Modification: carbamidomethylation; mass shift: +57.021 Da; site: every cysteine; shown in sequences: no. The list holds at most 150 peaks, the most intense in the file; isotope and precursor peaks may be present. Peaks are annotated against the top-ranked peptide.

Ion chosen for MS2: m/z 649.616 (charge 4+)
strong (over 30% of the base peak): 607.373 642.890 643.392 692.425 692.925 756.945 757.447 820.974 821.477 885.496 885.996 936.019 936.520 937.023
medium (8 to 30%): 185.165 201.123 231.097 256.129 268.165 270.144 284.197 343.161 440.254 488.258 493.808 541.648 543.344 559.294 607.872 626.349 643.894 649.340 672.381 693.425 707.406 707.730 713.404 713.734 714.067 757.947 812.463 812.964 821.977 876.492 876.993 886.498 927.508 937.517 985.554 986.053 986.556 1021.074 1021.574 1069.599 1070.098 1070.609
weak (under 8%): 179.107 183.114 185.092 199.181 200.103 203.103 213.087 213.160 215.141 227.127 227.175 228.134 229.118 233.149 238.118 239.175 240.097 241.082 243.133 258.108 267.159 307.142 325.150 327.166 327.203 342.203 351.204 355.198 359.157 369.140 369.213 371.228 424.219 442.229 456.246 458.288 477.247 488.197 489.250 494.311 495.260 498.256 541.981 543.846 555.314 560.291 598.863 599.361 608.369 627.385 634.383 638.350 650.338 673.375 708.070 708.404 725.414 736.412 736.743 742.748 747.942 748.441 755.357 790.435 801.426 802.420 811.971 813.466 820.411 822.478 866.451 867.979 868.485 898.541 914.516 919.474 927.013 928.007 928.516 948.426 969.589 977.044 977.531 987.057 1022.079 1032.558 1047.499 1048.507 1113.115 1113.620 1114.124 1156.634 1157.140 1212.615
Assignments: 458.288 -> y8^2, 493.808 -> y9^2 +A, 543.344 -> y10^2 +V, 607.373 -> y11^2 +Q, 642.890 -> y12^2 +A, 692.425 -> y13^2 +V, 756.945 -> y14^2 +E, 820.974 -> y15^2 +Q, 885.496 -> y16^2 +E, 936.019 -> y17^2 +T, 985.554 -> y18^2 +V, 1021.074 -> y19^2 +A, 1069.599 -> y20^2 +P, 713.404 -> y20^3, 1113.115 -> y21^2 +S, 1156.634 -> y22^2 +S, 284.197 -> b3 +AVL, 371.228 -> b4 +S, 555.314 -> b6 +SP, 626.349 -> b7 +A, 725.414 -> b8 +V, 1212.615 -> b12, 898.541 -> y8-NH3, 969.589 -> y9-NH3, 598.863 -> y11-NH3^2, 634.383 -> y12-NH3^2, 747.942 -> y14-H2O^2, 811.971 -> y15-H2O^2, 812.463 -> y15-NH3^2, 876.492 -> y16-H2O^2, 927.013 -> y17-H2O^2, 927.508 -> y17-NH3^2, 977.044 -> y18-NH3^2, 440.254 -> b5-H2O, 707.406 -> b8-H2O, 183.114 -> internal-LS-H2O, 185.092 -> internal-SP, 199.181 -> internal-IL-CO, 200.103 -> internal-AQ, 201.123 -> internal-LS, 203.103 -> internal-TE-CO, 213.087 -> internal-TE-H2O, 227.175 -> internal-IL, 228.134 -> internal-QV, 229.118 -> internal-EV, 231.097 -> internal-TE, 238.118 -> internal-SPA-H2O, 240.097 -> internal-EQ-H2O, 256.129 -> internal-SPA, 258.108 -> internal-EQ, 268.165 -> internal-PAV, 343.161 -> internal-SSPA, 355.198 -> internal-SPAV, 359.157 -> internal-TEQ, 369.213 -> internal-PAVT, 488.197 -> internal-TEQE, 498.256 -> internal-PAVTE, 494.311 -> y9^2 M+1, 543.846 -> y10^2 M+1, 599.361 -> y11-NH3^2 M+1, 607.872 -> y11^2 M+1, 608.369 -> y11^2 M+2, 643.392 -> y12^2 M+1, 643.894 -> y12^2 M+2, 692.925 -> y13^2 M+1, 693.425 -> y13^2 M+2, 708.404 -> b8-H2O M+1, 713.734 -> y20^3 M+1, 714.067 -> y20^3 M+2, 748.441 -> y14-H2O^2 M+1, 757.447 -> y14^2 M+1, 757.947 -> y14^2 M+2, 812.964 -> y15-NH3^2 M+1, 813.466 -> y15-NH3^2 M+2, 821.477 -> y15^2 M+1, 821.977 -> y15^2 M+2, 822.478 -> y15^2 M+3, 876.993 -> y16-H2O^2 M+1, 885.996 -> y16^2 M+1, 886.498 -> y16^2 M+2, 928.007 -> y17-NH3^2 M+1, 928.516 -> y17-NH3^2 M+2, 936.520 -> y17^2 M+1, 937.023 -> y17^2 M+2, 937.517 -> y17^2 M+3, 986.053 -> y18^2 M+1, 986.556 -> y18^2 M+2, 987.057 -> y18^2 M+3, 1021.574 -> y19^2 M+1, 1022.079 -> y19^2 M+2, 1070.098 -> y20^2 M+1, 1070.609 -> y20^2 M+2, 1113.620 -> y21^2 M+1, 1114.124 -> y21^2 M+2, 1157.140 -> y22^2 M+1
Call: AVLSSPAVTEQEVAQVASAILSLRR
Probability correct: 0.99
Mods: none
Formula: C112H195N33O37
Calculated mass: 2594.4392 Da
Matched intensity: 84%
Bond coverage: 15 of 24
Protein: Laminin subunit beta-3 (LAMB3, Q13751)
Organism: Homo sapiens
Measured neutral mass: 2594.435 Da
Probable co-eluting peptide: VLEYLTAEILELAGNAAR, 3+, precursor 649.36. Ions: 213.160 -> b2, 342.203 -> b3, 488.258 -> y5, 559.294 -> y6, 672.381 -> y7, 790.435 -> b7, 801.426 -> y8, 919.474 -> b8, 1032.558 -> b9

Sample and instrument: Sample species: Homo sapiens. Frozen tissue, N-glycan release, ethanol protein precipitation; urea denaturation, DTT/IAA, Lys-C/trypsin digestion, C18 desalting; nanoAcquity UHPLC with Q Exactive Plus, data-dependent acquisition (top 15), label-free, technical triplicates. Conditions of this sample: material: lung tissue; clinical group: lung adenocarcinoma tumor; method: nanoLC-MS/MS, Q Exactive Plus, data-dependent, label-free. For digestion, trypsin was used. Precursor fragmentation: HCD.